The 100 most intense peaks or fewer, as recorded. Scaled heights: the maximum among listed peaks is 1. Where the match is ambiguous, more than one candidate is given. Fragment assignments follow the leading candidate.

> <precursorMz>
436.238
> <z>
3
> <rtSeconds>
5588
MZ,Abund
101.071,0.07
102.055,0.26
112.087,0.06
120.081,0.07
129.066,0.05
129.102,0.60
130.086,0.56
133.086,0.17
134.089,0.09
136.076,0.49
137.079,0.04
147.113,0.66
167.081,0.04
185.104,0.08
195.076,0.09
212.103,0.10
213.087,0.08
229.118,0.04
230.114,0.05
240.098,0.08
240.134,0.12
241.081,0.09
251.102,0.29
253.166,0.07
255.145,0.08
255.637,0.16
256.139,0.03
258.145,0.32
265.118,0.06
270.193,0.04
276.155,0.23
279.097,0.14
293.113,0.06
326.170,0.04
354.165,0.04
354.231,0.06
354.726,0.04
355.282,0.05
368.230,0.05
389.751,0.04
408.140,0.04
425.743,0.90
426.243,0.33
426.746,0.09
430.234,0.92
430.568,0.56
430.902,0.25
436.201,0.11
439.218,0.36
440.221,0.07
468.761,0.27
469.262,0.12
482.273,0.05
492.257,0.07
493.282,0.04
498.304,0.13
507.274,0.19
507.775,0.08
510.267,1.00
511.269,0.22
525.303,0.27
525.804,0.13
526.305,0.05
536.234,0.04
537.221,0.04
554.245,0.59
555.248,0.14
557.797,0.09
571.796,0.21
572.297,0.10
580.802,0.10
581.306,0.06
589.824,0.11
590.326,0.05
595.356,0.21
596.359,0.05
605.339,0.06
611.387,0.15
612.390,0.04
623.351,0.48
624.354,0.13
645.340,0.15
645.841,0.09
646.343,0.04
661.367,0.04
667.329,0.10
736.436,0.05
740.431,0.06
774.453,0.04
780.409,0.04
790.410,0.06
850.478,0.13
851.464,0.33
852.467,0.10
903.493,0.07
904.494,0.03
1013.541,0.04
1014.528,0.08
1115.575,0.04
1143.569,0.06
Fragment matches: 147.11 = y1 +K | 276.16 = y2 +E | 439.22 = y3 +Y | 554.25 = y4 +D | 667.33 = y5 +I | 780.41 = y6 +L | 468.76 = y7 2+ +R | 525.30 = y8 2+ +I | 589.82 = y9 2+ +E | 580.80 = b9 2+ | 129.10 = y1-H2O | 130.09 = y1-NH3 | 258.15 = y2-H2O | 536.23 = y4-H2O | 537.22 = y4-NH3 | 240.10 = b2-H2O | 241.08 = b2-NH3 | 354.17 = b3-NH3 | 510.27 = b4-NH3 | 255.15 = b4-H2O 2+ | 255.64 = b4-NH3 2+ | 623.35 = b5-NH3 | 736.44 = b6-NH3 | 368.23 = b6-H2O 2+ | 850.48 = b7-H2O | 851.46 = b7-NH3 | 425.74 = b7-H2O 2+ | 1013.54 = b8-H2O | 1014.53 = b8-NH3 | 507.27 = b8-H2O 2+ | 1143.57 = b9-NH3 | 571.80 = b9-H2O 2+ | 101.07 = a1 | 230.11 = a2 | 430.23 = p-H2O 3+ | 229.12 = internal ID | 251.10 = internal DY-CO | 265.12 = internal YE-CO | 270.19 = internal IR | 279.10 = internal DY | 293.11 = internal YE | 408.14 = internal DYE | 498.30 = internal RLID | 102.06 = imm(E) | 112.09 = imm(R-NH3) | 136.08 = imm(Y) | 137.08 = imm(Y) isotope | 256.14 = b4-NH3 2+ isotope | 426.24 = b7-H2O 2+ isotope | 426.75 = b7-H2O 2+ 2nd isotope | 430.57 = p-H2O 3+ isotope | 430.90 = p-H2O 3+ 2nd isotope | 440.22 = y3 isotope | 469.26 = y7 2+ isotope | 507.78 = b8-H2O 2+ isotope | 511.27 = b4-NH3 isotope | 525.80 = y8 2+ isotope | 526.31 = y8 2+ 2nd isotope | 555.25 = y4 isotope | 572.30 = b9-H2O 2+ isotope | 581.31 = b9 2+ isotope | 590.33 = y9 2+ isotope | 624.35 = b5-NH3 isotope | 852.47 = b7-NH3 isotope
Rank 1: QEIRLIDYEK (0.99)
Modifications: none | Elemental formula: C58H95N15O19 | Calculated mass: 1305.6929 Da | Explained intensity: 83% | Protein match: Alpha-aminoadipic semialdehyde synthase, mitochondrial (AASS, Q9UDR5) | Residues: 129-138 | Taxon: Homo sapiens | Stretches of unproven order: none

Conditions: The specimen is from Homo sapiens. Experimental condition: method: Q Exactive, LC-MS/MS. Proteins were subjected to digestion with trypsin. Ion dissociation was performed by HCD.